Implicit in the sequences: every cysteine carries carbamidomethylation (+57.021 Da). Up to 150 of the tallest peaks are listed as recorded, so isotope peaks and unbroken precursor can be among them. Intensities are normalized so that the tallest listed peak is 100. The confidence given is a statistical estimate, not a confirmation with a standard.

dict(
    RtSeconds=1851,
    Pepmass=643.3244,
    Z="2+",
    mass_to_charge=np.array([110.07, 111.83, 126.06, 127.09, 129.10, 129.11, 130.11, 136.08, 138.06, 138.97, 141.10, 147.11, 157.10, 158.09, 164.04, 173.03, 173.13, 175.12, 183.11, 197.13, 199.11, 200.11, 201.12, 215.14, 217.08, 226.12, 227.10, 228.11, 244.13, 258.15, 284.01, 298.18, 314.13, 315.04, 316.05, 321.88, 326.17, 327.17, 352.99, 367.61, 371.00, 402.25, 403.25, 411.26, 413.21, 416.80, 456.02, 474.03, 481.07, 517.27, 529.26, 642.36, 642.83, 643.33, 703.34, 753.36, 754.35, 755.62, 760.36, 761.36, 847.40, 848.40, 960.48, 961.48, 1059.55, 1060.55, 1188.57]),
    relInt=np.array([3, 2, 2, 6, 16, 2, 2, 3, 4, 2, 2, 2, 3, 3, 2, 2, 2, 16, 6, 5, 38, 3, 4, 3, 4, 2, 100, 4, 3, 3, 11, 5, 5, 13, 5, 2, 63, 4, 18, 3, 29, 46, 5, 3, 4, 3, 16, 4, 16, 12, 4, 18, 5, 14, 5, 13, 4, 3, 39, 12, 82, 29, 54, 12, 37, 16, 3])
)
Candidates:
1. PEVLSGGEDGAVR, probability 99%
Mods: none; Theoretical neutral mass: 1284.6310 Da; Backbone bonds with an ion: 8 of 12; Protein's organism: Homo sapiens; Measured neutral mass: 1284.634 Da; Order not fixed by the main ion series: P1-E2, G7-E8, G10-V12
Assignments: 175.12 y1, 402.25 y4, 517.27 y5, 703.34 y7, 760.36 y8, 847.40 y9, 960.48 y10, 1059.55 y11, 227.10 b2, 326.17 b3, 158.09 y1-NH3, 199.11 a2, 298.18 a3, 643.33 parent^2, 173.13 int LS-CO, 183.11 int LS-H2O, 201.12 int LS, 258.15 int LSG, 200.11 a2 13C, 228.11 b2 13C, 327.17 b3 13C, 403.25 y4 13C, 761.36 y8 13C, 848.40 y9 13C, 961.48 y10 13C, 1060.55 y11 13C

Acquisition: Source organism: Homo sapiens. Fragmentation: HCD.